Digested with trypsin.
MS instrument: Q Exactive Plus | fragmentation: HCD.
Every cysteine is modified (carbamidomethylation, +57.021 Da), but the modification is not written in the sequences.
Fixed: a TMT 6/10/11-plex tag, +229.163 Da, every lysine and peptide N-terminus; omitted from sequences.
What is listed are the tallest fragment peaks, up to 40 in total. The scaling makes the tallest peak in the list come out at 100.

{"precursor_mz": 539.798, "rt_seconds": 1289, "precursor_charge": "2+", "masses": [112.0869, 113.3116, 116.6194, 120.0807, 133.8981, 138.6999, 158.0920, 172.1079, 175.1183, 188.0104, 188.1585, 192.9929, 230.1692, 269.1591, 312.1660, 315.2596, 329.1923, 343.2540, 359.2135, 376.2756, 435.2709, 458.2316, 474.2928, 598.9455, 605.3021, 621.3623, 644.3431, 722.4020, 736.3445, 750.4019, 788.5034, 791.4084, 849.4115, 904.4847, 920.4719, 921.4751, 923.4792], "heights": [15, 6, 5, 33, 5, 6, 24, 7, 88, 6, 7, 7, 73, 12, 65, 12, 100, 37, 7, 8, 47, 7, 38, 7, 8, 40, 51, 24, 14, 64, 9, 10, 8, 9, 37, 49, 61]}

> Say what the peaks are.
329.1923	y3
175.1183	y1
230.1692	whole tag
312.1660	y3-NH3
750.4019	b4
621.3623	b3
474.2928	b2
343.2540	b1
120.0807	imm F
158.0920	y1-NH3
112.0869	imm R-NH3
736.3445	y6
315.2596	a1
904.4847	b6
605.3021	y5
458.2316	y4

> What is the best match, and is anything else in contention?
LMFEPGR
P(correct): 99%

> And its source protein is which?
Diaminopimelate decarboxylase (lysA, A0A3T1CH21), residues 272 to 278.

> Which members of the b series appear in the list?
b1, b2, b3, b4 and b6.